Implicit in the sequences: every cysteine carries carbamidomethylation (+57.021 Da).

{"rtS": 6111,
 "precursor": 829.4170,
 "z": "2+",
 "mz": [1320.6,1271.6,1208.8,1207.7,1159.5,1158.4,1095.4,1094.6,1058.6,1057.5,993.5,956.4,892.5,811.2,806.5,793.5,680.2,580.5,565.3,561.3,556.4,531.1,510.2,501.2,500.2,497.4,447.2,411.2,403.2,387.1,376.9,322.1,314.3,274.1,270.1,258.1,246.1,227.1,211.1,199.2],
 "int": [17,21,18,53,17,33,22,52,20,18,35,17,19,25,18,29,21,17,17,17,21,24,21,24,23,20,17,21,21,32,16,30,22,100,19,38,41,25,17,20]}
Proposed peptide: SWLLTTYLDKDM(+15.99)R (confident)
PTMs: oxidation on M12
Precursor error: +0.8 ppm
Intensity explained: 38%
Backbone bonds with an ion: 9 of 12
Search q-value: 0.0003
Source protein: Plastid lipid-associated protein/fibrillin conserved domain-containing protein (LOC101266439, A0A3Q7HRQ8)
Species: Solanum lycopersicum
Neutral mass: 1656.819 Da
Order not shown by the fragments: S1-W2, K10-D11, M12-R13
Fragment matches: 246.1 a2, 274.1 b2, 322.1 y2, 387.1 b3, 500.2 b4, 565.3 y4, 680.2 y5, 793.5 y6, 956.4 y7, 1057.5 y8, 1158.4 y9, 1159.5 y9 13C, 1271.6 y10

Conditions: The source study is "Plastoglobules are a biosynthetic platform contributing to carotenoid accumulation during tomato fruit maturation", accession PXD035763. The sample under study is from Solanum lycopersicum. Recorded for this sample: strain: Micro-Tom; material: fruit plastoglobules. Protein digestion was performed with trypsin. The mass spectrometer was Orbitrap Exploris 480. Fragment masses are of low resolution, good to about 0.5 m/z.